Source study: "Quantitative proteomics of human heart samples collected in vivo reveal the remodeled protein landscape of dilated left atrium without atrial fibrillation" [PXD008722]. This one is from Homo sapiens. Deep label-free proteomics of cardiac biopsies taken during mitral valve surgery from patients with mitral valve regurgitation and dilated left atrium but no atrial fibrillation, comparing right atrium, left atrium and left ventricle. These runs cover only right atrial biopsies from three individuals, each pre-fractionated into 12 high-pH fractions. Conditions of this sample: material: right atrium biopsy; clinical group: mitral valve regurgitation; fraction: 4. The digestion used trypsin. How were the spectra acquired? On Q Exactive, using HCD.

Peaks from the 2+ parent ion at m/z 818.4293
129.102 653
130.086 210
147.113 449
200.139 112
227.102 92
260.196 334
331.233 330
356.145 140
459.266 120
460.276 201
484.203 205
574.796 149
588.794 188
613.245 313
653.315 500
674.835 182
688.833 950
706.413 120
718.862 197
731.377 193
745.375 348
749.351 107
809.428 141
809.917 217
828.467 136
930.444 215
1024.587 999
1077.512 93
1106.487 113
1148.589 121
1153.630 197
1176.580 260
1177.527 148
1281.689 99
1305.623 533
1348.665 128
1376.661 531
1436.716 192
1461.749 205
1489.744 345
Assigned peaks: y1 147.113; y2 260.196; y3 331.233; y4 460.276; y6 706.413; y12 1436.716; y12++ 718.862; b2 200.139; b8 930.444; b9 1077.512; b10 1176.580; b10++ 588.794; b11 1305.623; b11++ 653.315; b12 1376.661; b12++ 688.833; b13 1489.744; b13++ 745.375; y1-H2O 129.102; y1-NH3 130.086; a10 1148.589; a12 1348.665; a13 1461.749; prec-H2O++ 809.428; prec-NH3++ 809.917
Proposed peptide: AKGELC(cam)RDFVEALK
Match confidence: high, 99%
Elemental formula: C71H118N20O22S
Calculated mass: 1634.8450 Da
Backbone bonds with an ion: 7 of 13
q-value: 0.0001
Protein match: Probable D-lactate dehydrogenase, mitochondrial (LDHD, Q86WU2)
Residues: 23-36
Taxon: Homo sapiens